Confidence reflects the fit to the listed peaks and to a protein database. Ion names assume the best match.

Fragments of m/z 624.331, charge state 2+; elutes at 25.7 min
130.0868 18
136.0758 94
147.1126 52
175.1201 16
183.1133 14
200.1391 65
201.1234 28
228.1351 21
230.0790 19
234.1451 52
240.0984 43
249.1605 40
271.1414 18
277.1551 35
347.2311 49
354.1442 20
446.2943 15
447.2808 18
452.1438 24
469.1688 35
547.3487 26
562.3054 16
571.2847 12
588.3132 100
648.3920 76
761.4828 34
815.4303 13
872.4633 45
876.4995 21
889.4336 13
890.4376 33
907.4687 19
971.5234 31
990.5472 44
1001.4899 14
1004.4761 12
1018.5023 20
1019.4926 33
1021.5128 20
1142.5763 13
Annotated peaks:
- 147.11: y1
- 234.15: y2
- 347.23: y3
- 446.29: y4
- 547.35: y5
- 648.39: y6
- 761.48: y7
- 876.50: y8
- 990.55: y9
- 130.09: y1-NH3
- 240.10: b2-H2O
- 354.14: b3-H2O
- 469.17: b4-H2O
Peptide call: EQNDITTVLSK [99%]
Modified residues: none; Calculated monoisotopic mass: 1246.6405 Da; Matched intensity: 38%; Bonds covered: 9 of 10; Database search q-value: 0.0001; Order not shown by the fragments: E1-Q2

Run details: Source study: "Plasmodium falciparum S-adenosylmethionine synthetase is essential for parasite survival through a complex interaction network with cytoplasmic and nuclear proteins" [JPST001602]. Conditions of this sample: organism: Plasmodium falciparum; strain: NF54; extract: streptavidin pull-down of biotinylated proteins; method: nanoLC-MS/MS Orbitrap Exploris 480 DDA positive mode. The peptides result from digestion with trypsin. Fragmentation | HCD.